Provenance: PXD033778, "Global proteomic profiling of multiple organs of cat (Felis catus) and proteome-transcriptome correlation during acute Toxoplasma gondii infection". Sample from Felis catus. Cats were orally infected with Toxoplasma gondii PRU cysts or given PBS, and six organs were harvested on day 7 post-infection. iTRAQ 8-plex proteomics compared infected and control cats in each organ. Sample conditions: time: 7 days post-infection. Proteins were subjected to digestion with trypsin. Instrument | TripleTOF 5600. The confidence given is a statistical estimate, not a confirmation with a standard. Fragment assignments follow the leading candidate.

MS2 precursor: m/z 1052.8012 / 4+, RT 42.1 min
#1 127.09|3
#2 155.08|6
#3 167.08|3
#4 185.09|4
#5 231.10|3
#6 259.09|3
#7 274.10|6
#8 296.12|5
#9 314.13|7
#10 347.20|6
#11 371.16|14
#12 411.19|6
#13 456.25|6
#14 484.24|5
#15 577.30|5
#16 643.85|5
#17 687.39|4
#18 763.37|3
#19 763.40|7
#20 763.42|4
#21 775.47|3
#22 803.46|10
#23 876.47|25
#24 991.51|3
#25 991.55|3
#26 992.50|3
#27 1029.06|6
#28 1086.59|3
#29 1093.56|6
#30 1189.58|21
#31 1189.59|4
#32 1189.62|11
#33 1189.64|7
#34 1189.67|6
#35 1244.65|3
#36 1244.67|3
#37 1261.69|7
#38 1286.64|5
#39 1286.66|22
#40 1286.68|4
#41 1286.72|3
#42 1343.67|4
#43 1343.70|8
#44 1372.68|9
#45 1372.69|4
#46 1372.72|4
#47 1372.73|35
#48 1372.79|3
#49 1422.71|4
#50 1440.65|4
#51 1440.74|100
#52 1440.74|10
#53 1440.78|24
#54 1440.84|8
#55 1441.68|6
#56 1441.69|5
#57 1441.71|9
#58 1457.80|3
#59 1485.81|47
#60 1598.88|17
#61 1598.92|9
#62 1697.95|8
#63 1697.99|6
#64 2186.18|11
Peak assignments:
347.20	y3 +ATR
577.30	y5 +TE
763.40	y7 +SV
876.47	y8 +L
991.51	y9 +D
1189.59	y11 +PT
1286.66	y12 +P
1343.67	y13 +G
1440.74	y14 +P
803.46	b5
1086.59	b7 +PW
1244.67	b9 +TG
1372.73	b10 +Q
1485.81	b11 +I
1598.88	b12 +I
1697.95	b13 +V
1029.06	b16++ +TEE
1093.56	b17++ +E
1422.71	y14-H2O
775.47	a5
185.09	int. PS
231.10	int. TE
259.09	int. EE
274.10	int. SEG
296.12	int. EPS-H2O
314.13	int. EPS
411.19	int. PPTD
Best candidate: [iTRAQ8plex]-SRPSAPWTGQIIVTEEEPSEGIVPGPPTDLSVTEATR
Est. probability: 0.99
PTMs: an iTRAQ 8-plex tag on the N-terminus
Precursor error: +3.9 ppm
Matched intensity: 58%
Cleavages seen: 18 of 36
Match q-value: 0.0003
Measured neutral mass: 4207.176 Da